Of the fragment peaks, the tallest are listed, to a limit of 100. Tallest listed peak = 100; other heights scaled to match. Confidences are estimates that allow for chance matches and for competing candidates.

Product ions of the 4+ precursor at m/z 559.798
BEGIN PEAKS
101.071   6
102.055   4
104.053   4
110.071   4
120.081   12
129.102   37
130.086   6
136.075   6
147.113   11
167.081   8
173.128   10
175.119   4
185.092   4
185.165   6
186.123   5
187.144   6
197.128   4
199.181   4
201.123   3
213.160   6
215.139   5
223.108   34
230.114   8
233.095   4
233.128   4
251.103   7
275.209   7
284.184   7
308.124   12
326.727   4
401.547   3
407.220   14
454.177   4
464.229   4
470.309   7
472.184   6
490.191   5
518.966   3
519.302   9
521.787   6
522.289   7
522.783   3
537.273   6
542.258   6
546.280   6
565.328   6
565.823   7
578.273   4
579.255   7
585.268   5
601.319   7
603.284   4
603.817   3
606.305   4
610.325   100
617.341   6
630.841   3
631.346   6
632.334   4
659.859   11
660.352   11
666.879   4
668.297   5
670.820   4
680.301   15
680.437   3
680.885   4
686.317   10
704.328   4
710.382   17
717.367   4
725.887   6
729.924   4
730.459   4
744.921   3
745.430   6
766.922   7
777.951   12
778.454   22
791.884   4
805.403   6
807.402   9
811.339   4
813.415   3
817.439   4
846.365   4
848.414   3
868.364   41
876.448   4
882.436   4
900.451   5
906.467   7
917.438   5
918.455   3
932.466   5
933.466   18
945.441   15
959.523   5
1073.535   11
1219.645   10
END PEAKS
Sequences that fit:
1. EMTQLTLTVPYNDREAVKK 50%
2. EMTQLTITVPYNDREAVKK 50%
Neutral mass: 2235.163 Da
Peak identities, taking the likeliest candidate: 101.071 [imm Q]; 102.055 [a1]; 104.053 [imm M]; 129.102 [y1-H2O]; 130.086 [y1-NH3]; 136.075 [imm Y]; 147.113 [y1]; 233.095 [a2]; 275.209 [y2]; 407.220 [y10+++]; 472.184 [b4-H2O]; 490.191 [b4]; 585.268 [b5-H2O]; 601.319 [y10-H2O++]; 603.284 [b5]; 610.325 [y10++]; 659.859 [y11++]; 686.317 [b6-H2O]; 704.328 [b6]; 710.382 [y12++]; 730.459 [y6]; 766.922 [y13++]; 817.439 [y14++]; 900.451 [b8-H2O]; 918.455 [b8]; 959.523 [y8]; 1219.645 [y10]

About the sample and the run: The sample comes from Akkermansia muciniphila ATCC BAA-835. The sample: strain: MucT (ATCC BAA-835); material: cells; medium: basal medium; treatment: vehicle control; time: 12 h. The proteins were cleaved with trypsin. Instrument = Orbitrap Exploris 480; fragmentation = HCD.